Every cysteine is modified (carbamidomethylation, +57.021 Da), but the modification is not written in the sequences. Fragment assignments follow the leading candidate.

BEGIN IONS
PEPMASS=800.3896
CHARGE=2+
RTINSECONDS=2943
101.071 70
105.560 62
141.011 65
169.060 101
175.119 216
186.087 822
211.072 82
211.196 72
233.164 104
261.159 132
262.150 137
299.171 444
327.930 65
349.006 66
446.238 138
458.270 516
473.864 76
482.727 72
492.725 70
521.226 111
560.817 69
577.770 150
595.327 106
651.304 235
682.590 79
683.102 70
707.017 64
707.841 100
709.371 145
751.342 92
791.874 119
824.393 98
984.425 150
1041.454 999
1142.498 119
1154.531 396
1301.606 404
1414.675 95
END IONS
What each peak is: 175.119: y1 | 262.150: y2 | 458.270: y4 | 595.327: y5 | 709.371: y6 | 824.393: y7 | 984.425: y8 | 1041.454: y9 | 521.226: y9^2 | 1154.531: y10 | 577.770: y10^2 | 1301.606: y11 | 651.304: y11^2 | 1414.675: y12 | 707.841: y12^2 | 186.087: b2 | 299.171: b3 | 446.238: b4 | 1142.498: b10 | 169.060: b2-NH3 | 791.874: precursor-NH3^2 | 233.164: internal IF-CO | 261.159: internal IF | 101.071: imm(Q)
Match: GQIFLGCDNHPVSR
Certainty: confident, 99%
Next best: none
Chemical formula: C68H106N22O21S
Calculated monoisotopic mass: 1598.7624 Da
Precursor error: +1.4 ppm
Bond coverage: 11 of 13
Residues whose order the peaks leave open: G1-Q2, P11-V12

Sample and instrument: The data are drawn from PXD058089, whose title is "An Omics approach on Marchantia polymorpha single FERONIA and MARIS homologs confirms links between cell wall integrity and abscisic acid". Sampled organism(s): Marchantia polymorpha. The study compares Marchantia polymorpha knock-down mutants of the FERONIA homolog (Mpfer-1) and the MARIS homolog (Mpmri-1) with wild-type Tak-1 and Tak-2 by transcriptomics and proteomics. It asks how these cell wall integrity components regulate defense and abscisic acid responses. Sample details: run type: fraction series; material: thallus with rhizoids; pooled conditions: Tak-1, Tak-2, Mpfer-1, Mpmri-1; extract: strong cation exchange fractionation; fraction: SCX fraction 8. Digestion was done with trypsin. Spectra were acquired by HCD fragmentation; the instrument was Q Exactive Plus.